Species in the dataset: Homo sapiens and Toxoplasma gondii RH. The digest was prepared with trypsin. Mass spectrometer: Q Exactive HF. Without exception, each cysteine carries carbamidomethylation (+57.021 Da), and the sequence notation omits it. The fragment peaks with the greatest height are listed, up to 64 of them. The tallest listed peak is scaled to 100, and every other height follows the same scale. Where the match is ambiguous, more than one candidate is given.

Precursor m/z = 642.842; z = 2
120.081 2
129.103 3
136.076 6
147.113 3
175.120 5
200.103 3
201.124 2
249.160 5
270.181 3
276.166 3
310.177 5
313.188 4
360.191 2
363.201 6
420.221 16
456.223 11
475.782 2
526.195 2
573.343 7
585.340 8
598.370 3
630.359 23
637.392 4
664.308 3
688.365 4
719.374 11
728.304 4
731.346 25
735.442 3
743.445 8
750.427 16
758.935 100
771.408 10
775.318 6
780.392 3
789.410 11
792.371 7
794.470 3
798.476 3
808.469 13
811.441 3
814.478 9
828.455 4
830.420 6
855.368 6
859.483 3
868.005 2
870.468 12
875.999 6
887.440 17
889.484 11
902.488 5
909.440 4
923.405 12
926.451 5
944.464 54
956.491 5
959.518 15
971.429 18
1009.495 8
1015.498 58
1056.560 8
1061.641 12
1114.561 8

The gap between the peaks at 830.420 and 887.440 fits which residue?
Here the gap is 57.020, a match for glycine (G) with its residue mass of 57.021.

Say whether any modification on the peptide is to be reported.
No, nothing to report.

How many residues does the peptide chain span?
13 residues.

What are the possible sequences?
GLVAGGVSPWEGR
Confidence in the match: 99%

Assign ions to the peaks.
y1 (175.120), b3 (270.181), y6 (731.346), y7 (830.420), y8 (887.440), y9-H2O (926.451), y9 (944.464), y10 (1015.498), y11 (1114.561)

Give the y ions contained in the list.
y1, y6, y7, y8, y9, y10 and y11.